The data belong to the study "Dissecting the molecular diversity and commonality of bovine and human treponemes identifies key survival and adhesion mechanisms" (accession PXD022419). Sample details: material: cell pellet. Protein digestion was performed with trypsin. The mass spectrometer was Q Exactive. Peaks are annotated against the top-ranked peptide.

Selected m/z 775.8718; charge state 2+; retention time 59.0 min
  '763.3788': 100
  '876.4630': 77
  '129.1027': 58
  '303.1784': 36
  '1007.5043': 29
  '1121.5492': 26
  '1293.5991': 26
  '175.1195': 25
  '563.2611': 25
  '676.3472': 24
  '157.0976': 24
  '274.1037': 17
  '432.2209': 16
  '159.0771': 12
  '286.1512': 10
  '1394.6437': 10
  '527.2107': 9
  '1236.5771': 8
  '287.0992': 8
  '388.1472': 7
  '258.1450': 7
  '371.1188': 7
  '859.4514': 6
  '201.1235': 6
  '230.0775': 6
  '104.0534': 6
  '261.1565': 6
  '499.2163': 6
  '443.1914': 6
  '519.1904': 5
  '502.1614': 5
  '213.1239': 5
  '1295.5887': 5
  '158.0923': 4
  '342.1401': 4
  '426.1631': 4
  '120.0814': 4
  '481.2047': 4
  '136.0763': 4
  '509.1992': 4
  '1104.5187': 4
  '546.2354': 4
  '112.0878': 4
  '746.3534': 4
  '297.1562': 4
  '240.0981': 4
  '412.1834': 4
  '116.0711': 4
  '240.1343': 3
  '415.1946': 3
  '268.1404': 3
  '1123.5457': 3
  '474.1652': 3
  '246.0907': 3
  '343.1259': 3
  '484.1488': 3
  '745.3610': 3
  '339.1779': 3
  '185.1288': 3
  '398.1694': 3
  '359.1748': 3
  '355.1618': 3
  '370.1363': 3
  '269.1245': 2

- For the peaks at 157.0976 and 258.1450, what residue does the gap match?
  The spacing comes out at 101.0474. That corresponds to threonine (T), residue mass 101.0477.

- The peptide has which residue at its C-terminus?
  Arginine, symbol R.

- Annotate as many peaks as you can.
  - 175.1195: y1
- 303.1784: y2
- 432.2209: y3
- 563.2611: y4
- 676.3472: y5
- 763.3788: y6
- 876.4630: y7
- 1007.5043: y8
- 1121.5492: y9
- 1236.5771: y10
- 1293.5991: y11
- 1394.6437: y12
- 157.0976: b2
- 258.1450: b3
- 158.0923: y1-NH3
- 286.1512: y2-NH3
- 415.1946: y3-NH3
- 546.2354: y4-NH3
- 745.3610: y6-H2O
- 746.3534: y6-NH3
- 1104.5187: y9-NH3
- 240.1343: b3-H2O
- 297.1562: b4-H2O
- 412.1834: b5-H2O
- 527.2107: b6-NH3
- 129.1027: a2
- 159.0771: int(TG)
- 201.1235: int(VT)
- 230.0775: int(DN)
- 246.0907: int(NM)
- 274.1037: int(TGD)
- 287.0992: int(GDN)
- 359.1748: int(NML)
- 388.1472: int(TGDN)
- 104.0534: Imm-M
- 112.0878: Imm-R-NH3

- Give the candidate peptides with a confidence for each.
  GVTGDNMLSLMEQR [strong] / GVTGDNMISLMEQR [very weak]

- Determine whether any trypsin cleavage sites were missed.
  Zero.

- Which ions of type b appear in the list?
  b2 and b3.

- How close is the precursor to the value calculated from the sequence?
  Theoretical m/z 775.8687; mass error +4.0 ppm.

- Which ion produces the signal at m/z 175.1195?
  The ion y1 gives the peak at m/z 175.1195; it corresponds to the last residue (R), charge 1+.